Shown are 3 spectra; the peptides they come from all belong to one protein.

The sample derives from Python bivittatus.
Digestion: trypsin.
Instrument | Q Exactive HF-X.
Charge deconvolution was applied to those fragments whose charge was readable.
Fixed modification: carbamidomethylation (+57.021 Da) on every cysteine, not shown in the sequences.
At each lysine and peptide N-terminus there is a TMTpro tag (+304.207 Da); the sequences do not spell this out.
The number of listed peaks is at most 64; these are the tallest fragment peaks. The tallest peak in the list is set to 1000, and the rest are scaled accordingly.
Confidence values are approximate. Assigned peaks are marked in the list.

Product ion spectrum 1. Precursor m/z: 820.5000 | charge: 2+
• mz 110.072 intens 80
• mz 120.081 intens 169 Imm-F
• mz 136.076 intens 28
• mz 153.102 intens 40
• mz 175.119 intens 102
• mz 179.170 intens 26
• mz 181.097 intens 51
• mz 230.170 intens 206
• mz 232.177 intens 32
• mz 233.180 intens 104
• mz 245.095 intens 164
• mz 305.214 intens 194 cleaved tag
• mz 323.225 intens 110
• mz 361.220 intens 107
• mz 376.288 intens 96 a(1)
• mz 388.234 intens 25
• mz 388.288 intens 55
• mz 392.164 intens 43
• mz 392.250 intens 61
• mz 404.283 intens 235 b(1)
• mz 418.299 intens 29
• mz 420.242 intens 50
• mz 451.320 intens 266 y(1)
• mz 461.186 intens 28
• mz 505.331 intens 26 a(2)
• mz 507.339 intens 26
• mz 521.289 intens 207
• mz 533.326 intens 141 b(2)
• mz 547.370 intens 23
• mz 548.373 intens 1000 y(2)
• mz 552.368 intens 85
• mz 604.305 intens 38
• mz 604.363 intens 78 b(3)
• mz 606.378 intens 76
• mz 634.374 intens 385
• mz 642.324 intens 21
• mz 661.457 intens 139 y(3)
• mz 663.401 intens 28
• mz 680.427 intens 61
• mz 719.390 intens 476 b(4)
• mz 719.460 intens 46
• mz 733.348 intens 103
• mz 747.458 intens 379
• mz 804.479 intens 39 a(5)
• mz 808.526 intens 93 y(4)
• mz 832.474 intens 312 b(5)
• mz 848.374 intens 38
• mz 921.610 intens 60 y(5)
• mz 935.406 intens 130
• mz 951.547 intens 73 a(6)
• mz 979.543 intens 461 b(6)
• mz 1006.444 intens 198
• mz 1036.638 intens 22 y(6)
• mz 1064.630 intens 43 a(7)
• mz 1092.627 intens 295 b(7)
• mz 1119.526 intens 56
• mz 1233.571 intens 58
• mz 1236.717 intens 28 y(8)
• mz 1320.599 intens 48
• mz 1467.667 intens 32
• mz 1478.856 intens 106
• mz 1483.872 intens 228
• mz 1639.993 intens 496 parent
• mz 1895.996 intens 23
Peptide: VEADIFLPK, almost certain, 99%

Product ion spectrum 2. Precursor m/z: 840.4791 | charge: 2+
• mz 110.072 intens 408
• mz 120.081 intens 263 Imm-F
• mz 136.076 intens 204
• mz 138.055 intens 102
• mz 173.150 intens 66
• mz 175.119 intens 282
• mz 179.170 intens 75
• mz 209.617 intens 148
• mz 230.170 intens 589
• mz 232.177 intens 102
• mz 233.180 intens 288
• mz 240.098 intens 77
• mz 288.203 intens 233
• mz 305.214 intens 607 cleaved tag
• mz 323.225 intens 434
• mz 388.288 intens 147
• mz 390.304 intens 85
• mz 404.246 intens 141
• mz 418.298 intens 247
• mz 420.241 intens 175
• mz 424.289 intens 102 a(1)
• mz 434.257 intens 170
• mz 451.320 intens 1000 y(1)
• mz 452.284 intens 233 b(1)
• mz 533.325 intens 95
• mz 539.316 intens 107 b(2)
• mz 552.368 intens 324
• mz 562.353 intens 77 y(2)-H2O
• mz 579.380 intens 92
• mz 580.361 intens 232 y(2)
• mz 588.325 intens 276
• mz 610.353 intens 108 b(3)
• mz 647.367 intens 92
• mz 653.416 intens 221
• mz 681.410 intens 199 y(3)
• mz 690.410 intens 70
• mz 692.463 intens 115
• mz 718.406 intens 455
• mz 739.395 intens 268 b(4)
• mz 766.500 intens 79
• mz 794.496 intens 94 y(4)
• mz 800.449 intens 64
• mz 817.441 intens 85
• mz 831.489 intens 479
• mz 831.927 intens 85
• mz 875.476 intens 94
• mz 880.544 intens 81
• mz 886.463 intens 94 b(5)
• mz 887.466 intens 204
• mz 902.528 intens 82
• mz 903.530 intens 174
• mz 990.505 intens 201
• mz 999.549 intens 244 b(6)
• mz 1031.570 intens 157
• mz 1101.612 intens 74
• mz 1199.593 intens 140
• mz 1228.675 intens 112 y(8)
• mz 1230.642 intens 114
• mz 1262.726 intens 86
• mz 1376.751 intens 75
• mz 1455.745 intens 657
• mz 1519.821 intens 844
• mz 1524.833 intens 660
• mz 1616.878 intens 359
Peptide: FSAEFLTEK, almost certain, 99%

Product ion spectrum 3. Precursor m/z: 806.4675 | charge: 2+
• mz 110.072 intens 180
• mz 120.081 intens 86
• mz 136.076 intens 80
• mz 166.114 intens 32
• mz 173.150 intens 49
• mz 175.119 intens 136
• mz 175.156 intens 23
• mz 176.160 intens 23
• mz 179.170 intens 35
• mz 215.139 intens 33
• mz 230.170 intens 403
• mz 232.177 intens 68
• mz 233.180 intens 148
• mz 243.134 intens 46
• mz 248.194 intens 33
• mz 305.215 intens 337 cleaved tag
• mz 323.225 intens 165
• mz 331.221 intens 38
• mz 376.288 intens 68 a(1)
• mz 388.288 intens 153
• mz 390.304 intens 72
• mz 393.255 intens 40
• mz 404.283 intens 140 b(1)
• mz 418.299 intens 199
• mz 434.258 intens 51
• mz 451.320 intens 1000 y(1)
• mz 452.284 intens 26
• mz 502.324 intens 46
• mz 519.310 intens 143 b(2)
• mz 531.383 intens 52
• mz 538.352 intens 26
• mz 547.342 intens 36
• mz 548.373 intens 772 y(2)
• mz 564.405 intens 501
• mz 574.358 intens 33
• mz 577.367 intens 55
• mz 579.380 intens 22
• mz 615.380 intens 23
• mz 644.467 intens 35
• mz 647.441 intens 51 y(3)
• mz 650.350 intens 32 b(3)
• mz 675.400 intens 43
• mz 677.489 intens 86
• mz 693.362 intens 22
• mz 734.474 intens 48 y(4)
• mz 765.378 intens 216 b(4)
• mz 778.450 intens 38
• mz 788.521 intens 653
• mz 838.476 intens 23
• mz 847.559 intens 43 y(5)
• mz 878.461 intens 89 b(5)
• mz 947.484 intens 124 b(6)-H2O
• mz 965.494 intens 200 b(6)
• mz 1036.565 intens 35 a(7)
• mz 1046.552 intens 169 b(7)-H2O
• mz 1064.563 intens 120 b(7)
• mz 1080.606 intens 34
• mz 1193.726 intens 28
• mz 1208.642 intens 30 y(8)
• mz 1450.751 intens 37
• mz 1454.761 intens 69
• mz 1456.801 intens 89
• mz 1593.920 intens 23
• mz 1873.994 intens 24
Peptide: VDMDLSVPK, almost certain, 99%

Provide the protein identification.
Protein AHNAK2 isoform X1 (AHNAK2, A0A9F5IB33).